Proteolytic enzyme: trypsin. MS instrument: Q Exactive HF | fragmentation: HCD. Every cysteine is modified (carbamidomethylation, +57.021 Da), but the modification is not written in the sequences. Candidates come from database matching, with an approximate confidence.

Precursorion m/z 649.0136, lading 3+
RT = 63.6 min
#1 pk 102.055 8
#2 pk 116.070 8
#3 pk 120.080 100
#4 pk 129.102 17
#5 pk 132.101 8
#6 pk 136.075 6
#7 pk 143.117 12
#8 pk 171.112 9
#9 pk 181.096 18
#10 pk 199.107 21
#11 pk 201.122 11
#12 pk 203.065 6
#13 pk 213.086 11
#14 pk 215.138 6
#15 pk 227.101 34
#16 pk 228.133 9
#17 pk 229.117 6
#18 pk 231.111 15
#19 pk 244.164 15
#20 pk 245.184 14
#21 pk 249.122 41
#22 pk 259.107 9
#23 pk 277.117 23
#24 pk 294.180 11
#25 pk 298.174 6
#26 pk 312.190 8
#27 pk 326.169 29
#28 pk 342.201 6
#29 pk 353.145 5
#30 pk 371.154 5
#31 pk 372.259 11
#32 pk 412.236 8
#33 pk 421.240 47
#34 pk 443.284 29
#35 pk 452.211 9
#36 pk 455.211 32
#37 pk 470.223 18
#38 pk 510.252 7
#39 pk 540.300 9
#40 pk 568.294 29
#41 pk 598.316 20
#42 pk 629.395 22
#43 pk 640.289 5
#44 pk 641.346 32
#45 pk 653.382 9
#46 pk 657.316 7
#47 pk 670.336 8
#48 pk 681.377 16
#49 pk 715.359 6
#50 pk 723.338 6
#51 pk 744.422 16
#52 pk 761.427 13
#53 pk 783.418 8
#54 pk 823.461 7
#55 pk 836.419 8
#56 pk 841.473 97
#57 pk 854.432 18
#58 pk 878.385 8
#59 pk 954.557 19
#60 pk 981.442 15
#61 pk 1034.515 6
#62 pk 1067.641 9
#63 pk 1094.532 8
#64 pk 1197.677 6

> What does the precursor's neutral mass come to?
Using (m/z − 1.00728) × 3, the mass is 1944.019 Da.

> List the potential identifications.
  EFFPEVELLPDGTVKPK	firm, 99%

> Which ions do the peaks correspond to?
102.055 = a1 | 120.080 = F immonium | 129.102 = y1-H2O | 199.107 = int PE-CO | 201.122 = int TV | 213.086 = int PD | 227.101 = int PE | 229.117 = int EV | 244.164 = y2 | 249.122 = a2 | 259.107 = b2-H2O | 277.117 = b2 | 326.169 = int PEV | 342.201 = int VEL | 371.154 = int PDGT | 372.259 = y3 | 412.236 = y8-H2O^2+ | 421.240 = y8^2+ | 455.211 = int PEVE | 470.223 = int PDGTV | 568.294 = int PEVEL | 598.316 = int PDGTVK | 629.395 = y6 | 681.377 = int PEVELL | 744.422 = y7 | 761.427 = y14^2+ | 823.461 = y8-H2O | 841.473 = y8 | 878.385 = b7 | 954.557 = y9 | 1067.641 = y10

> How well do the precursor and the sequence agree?
With a calculated m/z of 649.0154, the error comes to -2.8 ppm.